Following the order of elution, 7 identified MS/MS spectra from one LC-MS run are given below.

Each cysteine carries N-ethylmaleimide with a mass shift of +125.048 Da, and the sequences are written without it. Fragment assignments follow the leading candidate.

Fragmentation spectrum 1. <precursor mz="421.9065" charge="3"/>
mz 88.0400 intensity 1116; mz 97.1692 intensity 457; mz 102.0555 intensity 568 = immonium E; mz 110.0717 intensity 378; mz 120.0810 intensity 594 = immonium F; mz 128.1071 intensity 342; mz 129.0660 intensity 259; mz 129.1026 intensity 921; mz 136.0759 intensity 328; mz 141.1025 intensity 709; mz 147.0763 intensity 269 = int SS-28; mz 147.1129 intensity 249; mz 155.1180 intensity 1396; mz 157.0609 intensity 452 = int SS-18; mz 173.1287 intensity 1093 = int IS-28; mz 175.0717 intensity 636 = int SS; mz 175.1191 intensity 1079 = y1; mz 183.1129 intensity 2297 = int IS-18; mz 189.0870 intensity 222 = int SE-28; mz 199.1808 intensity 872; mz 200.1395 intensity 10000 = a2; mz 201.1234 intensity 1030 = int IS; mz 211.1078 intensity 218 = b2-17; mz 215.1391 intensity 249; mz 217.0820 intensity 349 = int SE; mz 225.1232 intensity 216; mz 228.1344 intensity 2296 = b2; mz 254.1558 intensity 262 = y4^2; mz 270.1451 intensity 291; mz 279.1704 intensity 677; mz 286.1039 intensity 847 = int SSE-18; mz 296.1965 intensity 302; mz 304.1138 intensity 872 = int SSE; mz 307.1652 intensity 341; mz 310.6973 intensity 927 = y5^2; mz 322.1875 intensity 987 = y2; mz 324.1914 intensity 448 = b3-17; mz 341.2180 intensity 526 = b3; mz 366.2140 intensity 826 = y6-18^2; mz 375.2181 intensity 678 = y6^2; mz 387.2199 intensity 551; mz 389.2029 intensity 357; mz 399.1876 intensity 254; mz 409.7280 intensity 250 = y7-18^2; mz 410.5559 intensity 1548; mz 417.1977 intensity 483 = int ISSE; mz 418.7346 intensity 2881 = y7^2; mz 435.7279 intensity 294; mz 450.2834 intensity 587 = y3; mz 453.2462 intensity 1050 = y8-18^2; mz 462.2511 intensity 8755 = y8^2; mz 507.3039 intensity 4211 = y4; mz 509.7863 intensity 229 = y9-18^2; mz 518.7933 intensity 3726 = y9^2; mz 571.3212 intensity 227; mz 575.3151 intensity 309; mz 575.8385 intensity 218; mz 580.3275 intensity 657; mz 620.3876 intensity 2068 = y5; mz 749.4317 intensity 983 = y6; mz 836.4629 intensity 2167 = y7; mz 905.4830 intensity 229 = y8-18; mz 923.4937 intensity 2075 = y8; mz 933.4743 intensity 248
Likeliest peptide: NLISSEIGKFR (high)

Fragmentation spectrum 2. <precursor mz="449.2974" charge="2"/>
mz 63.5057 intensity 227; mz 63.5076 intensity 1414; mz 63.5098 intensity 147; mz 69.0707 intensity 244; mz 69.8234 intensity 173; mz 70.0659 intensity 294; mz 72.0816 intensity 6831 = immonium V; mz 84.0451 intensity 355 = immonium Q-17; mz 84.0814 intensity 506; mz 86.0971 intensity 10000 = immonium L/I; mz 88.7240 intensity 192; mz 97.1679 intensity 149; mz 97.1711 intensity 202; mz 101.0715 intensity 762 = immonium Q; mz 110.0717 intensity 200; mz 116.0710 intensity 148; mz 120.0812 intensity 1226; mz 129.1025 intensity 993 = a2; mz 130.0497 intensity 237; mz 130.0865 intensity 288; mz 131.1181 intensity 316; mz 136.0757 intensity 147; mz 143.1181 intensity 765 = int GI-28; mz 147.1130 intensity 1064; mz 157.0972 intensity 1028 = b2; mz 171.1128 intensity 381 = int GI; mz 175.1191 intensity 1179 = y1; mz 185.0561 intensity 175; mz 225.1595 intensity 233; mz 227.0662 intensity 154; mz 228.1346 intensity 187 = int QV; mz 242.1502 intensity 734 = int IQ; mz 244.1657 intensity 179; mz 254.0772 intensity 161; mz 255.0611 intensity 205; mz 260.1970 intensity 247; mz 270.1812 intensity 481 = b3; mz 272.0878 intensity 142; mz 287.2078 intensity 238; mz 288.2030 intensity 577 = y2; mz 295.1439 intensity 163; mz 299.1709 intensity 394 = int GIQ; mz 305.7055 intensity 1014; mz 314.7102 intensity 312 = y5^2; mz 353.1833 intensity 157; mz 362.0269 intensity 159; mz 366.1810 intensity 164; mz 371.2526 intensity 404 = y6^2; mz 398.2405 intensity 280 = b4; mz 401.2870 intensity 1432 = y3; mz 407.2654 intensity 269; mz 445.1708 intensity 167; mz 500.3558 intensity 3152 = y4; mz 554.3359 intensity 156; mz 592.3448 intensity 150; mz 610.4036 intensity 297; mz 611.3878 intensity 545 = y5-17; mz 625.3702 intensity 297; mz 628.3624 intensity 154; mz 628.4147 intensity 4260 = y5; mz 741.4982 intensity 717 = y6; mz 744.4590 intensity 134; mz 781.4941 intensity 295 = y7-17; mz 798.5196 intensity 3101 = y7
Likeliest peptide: VGIQVLLR (high)

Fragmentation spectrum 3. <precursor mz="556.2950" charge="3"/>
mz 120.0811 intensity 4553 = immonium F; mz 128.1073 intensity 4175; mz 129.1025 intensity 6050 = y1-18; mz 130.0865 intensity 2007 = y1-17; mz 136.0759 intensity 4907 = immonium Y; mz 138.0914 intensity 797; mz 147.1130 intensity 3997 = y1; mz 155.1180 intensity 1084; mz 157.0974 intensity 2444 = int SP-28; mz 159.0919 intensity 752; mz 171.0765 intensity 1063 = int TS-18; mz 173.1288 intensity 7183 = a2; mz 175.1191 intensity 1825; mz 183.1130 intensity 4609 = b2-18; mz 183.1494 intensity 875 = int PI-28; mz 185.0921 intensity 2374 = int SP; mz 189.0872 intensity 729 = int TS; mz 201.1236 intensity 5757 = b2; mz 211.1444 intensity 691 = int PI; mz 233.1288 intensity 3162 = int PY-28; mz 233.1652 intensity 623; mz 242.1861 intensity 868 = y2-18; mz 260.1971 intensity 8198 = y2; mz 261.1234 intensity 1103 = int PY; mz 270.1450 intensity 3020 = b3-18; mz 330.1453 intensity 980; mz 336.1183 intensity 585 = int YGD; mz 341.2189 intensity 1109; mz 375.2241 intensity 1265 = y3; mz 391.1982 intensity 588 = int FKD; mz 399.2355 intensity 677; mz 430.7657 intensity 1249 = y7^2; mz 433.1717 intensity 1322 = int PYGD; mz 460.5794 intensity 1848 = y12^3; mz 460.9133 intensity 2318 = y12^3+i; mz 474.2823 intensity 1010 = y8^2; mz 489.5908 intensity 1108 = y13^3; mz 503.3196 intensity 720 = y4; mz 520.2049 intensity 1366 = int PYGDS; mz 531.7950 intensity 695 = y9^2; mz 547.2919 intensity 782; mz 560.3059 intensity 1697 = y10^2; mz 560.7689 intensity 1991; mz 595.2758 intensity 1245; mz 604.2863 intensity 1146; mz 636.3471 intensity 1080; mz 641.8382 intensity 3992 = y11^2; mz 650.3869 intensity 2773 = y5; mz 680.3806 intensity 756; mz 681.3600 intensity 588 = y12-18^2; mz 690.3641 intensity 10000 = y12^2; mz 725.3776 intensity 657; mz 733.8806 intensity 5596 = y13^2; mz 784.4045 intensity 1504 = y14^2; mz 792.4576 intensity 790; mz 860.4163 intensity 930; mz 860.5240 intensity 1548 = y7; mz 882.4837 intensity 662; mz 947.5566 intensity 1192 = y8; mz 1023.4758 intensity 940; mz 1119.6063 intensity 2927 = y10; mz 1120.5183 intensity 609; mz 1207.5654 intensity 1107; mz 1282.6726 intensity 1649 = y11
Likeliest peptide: VTSPYGDSPIFKDLK (high)

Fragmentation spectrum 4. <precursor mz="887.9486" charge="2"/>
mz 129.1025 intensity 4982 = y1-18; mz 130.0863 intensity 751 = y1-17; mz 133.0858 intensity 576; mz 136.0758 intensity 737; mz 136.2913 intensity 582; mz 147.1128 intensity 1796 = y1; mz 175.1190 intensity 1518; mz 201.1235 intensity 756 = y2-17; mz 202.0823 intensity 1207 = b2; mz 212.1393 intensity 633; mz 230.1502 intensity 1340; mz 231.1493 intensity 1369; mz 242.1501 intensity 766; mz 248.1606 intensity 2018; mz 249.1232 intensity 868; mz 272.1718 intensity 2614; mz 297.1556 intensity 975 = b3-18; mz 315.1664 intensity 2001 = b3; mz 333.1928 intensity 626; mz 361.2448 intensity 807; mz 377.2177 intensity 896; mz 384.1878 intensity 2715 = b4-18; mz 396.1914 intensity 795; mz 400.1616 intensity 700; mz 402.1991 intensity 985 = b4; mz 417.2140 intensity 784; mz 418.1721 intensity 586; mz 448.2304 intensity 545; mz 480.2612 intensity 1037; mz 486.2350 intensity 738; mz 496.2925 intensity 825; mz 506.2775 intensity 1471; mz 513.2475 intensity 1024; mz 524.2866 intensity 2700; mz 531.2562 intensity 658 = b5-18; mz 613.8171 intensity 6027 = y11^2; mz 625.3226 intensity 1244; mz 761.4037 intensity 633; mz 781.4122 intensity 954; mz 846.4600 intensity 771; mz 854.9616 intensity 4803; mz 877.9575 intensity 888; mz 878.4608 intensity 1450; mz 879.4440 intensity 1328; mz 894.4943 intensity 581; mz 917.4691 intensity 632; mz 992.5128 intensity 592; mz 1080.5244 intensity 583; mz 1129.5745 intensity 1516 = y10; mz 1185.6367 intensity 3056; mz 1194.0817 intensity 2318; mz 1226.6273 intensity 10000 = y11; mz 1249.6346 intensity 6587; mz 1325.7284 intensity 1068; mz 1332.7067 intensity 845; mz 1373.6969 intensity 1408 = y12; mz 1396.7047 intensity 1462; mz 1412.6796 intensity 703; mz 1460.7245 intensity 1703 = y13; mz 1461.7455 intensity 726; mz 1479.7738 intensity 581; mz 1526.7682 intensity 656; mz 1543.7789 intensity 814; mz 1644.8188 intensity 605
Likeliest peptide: NSLSFPPEVEISEQAK (fairly high)

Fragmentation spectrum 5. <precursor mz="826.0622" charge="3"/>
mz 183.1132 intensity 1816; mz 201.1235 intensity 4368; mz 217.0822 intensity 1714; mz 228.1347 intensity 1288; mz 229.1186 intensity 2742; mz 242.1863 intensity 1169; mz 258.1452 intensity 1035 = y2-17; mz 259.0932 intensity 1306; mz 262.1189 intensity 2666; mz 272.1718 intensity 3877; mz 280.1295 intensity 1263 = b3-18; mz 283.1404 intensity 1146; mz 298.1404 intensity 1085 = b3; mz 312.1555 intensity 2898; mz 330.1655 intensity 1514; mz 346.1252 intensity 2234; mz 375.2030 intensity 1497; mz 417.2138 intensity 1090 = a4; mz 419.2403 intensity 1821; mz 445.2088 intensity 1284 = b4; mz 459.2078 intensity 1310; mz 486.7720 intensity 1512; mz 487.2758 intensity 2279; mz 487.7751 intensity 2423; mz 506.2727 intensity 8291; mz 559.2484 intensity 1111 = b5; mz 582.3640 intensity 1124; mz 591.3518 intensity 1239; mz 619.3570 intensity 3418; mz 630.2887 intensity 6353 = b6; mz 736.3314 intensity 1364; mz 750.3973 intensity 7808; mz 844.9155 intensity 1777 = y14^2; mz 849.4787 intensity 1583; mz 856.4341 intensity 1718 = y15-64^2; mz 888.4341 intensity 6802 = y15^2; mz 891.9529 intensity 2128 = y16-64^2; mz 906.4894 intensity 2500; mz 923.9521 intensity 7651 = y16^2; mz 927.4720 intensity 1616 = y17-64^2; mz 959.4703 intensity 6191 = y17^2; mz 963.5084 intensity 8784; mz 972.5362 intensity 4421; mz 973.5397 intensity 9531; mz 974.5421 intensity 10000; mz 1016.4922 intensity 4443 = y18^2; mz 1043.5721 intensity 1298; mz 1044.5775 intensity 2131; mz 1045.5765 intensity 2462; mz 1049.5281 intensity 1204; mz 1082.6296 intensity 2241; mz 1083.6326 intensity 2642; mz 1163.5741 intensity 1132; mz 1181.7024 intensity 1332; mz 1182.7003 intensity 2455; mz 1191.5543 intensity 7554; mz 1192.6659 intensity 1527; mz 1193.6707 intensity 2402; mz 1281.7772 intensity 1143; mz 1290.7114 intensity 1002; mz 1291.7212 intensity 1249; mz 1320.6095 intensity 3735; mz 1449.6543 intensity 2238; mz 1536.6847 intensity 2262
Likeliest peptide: [Gln->pyro-Glu]-QSVFNAASTELQQLKDM[Oxidation]SSHQK (fairly high)

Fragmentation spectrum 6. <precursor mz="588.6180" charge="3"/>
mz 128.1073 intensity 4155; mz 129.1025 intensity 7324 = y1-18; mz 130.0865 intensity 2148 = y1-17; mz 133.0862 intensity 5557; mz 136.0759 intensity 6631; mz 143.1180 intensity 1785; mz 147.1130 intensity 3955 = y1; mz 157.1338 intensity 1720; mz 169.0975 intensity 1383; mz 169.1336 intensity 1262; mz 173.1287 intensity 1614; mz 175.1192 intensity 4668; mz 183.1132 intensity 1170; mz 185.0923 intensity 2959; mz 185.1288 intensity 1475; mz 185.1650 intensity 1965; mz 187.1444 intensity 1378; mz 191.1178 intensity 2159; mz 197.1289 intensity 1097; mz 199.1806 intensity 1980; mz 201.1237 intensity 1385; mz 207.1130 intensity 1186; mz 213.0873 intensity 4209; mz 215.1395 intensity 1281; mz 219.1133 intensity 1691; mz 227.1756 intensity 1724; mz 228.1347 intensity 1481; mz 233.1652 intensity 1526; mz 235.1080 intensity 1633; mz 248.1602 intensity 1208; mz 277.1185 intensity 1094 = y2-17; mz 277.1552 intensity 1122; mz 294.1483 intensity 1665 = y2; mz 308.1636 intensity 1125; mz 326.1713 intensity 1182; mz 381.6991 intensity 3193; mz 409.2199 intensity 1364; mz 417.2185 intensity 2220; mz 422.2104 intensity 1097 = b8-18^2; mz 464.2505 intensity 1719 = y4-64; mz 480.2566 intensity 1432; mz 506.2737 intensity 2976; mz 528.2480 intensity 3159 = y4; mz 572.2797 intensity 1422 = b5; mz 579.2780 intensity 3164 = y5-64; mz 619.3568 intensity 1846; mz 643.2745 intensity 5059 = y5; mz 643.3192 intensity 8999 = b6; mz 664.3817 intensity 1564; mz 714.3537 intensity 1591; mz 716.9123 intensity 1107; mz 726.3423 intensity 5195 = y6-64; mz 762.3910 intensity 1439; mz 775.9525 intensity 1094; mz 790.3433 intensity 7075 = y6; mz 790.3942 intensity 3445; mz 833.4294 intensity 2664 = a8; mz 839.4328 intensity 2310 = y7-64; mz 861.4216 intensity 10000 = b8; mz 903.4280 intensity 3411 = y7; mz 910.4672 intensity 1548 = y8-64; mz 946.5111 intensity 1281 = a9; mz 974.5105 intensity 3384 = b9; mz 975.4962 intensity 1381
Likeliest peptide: SNRDVAFALFDSFM[Oxidation]K (high)

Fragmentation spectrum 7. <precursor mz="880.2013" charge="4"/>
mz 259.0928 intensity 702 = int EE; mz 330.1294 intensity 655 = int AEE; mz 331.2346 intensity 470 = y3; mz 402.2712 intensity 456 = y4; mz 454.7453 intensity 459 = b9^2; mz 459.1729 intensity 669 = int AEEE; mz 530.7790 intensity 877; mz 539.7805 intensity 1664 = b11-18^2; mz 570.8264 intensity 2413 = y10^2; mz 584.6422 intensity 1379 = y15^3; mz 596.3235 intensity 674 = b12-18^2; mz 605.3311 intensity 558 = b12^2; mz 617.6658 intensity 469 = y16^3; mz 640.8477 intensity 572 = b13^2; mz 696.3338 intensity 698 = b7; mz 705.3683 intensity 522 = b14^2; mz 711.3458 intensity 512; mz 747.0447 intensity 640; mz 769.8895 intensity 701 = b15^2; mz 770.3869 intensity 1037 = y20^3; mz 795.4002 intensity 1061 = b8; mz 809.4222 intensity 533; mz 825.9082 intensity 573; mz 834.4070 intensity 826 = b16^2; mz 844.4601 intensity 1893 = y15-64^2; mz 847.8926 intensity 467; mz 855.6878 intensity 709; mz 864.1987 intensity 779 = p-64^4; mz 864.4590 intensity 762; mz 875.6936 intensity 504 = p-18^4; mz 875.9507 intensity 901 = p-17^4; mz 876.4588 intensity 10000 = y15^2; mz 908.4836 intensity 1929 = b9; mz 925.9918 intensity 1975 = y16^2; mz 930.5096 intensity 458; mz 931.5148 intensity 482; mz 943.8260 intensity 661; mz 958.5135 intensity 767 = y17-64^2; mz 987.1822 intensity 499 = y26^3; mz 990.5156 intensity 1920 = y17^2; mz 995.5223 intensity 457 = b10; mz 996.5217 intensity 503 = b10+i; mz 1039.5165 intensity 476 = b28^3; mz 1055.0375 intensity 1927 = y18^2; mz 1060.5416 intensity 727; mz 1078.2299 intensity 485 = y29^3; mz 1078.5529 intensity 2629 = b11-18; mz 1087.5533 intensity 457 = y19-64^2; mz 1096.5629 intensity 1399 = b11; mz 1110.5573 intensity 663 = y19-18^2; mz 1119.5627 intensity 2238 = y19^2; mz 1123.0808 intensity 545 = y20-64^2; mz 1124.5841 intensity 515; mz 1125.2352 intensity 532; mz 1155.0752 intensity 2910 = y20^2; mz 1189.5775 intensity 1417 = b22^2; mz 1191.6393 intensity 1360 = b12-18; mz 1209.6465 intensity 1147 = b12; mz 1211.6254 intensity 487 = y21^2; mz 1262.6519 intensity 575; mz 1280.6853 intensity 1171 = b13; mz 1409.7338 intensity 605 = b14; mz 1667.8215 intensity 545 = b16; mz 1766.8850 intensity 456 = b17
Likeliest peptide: VGEATTHVLSTIAEEEVPENRDLHDM[Oxidation]LLALAK (high)

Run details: organism=Drosophila melanogaster. Cleavage enzyme: trypsin. Which instrument and fragmentation? Q Exactive Plus and HCD.